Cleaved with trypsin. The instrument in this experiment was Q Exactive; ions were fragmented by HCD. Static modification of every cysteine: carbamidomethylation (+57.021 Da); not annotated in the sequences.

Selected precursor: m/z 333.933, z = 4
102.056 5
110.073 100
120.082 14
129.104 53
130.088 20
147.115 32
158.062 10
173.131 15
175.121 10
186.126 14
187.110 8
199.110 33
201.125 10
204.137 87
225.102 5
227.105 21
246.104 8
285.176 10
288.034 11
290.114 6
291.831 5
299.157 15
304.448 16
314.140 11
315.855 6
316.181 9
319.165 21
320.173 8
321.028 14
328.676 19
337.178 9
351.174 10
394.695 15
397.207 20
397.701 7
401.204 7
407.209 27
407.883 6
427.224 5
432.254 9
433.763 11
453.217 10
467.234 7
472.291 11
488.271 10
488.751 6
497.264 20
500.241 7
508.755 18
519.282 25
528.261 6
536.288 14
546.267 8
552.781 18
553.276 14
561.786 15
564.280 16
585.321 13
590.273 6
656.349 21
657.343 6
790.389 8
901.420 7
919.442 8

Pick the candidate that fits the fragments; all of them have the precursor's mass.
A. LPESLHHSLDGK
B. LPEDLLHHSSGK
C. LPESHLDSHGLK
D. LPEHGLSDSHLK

It is A, LPESLHHSLDGK. Matched b and y fragment ions: 12 for A, 5 for B, 8 for C and 4 for D.

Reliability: 0.99
Matched peaks:
- 102.06: imm E
- 110.07: imm H
- 129.10: y1-H2O
- 130.09: y1-NH3
- 147.12: y1
- 173.13: int SL-CO
- 186.13: y2-H2O
- 187.11: y2-NH3
- 199.11: int PE-CO
- 201.13: int SL
- 204.14: y2
- 225.10: int HS
- 227.11: int PE
- 314.14: int PES
- 319.17: y3
- 328.68: y6++
- 397.21: y7++
- 407.21: y11+++
- 427.22: b4
- 432.25: y4
- 453.22: int HSLD
- 467.23: int ESLH
- 488.75: y9-NH3++
- 497.26: y9++
- 519.28: y5
- 552.78: y10-H2O++
- 553.28: y10-NH3++
- 561.79: y10++
- 564.28: int PESLH
- 656.35: y6